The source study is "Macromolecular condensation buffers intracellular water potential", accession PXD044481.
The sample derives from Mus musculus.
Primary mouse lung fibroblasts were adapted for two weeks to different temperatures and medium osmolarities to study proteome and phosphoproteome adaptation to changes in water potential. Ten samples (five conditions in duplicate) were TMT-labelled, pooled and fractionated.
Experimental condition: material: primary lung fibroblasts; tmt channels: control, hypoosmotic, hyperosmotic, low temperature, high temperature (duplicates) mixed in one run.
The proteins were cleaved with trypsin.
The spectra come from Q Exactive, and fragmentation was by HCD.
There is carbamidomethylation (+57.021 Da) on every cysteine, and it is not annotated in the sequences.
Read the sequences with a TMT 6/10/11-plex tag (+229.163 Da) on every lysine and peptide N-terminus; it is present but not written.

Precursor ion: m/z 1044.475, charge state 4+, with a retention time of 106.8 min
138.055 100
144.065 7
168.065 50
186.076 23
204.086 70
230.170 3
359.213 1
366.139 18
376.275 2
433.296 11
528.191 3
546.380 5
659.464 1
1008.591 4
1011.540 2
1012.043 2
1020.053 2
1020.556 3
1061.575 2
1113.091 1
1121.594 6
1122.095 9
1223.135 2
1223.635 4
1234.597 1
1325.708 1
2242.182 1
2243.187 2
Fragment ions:
376.28  y1+ +K
433.30  y2+ +G
546.38  y3+ +L
659.46  y4+ +I
1008.59  y7+ +GYE
1325.71  y10+ +TTD
359.21  b1+ +E
138.06  oxonium HexNAc fragment
144.07  oxonium HexNAc fragment
168.07  oxonium HexNAc-2H2O
186.08  oxonium HexNAc-H2O
204.09  oxonium HexNAc
366.14  oxonium HexHexNAc
528.19  oxonium Hex2HexNAc
1020.05  Y0++
1121.59  Y1++
1223.14  Y2++
2242.18  Y1+
230.17  tag ion
1020.56  Y0++ isotope
1122.10  Y1++ isotope
1223.64  Y2++ isotope
2243.19  Y1+ isotope
Best candidate: EAGNITTDGYEILGK carrying about 2134 Da of N-glycan of unsettled composition, taking the precursor as the M+2 isotope peak (fairly high, 90%)
Precursor neutral mass: 4173.871 Da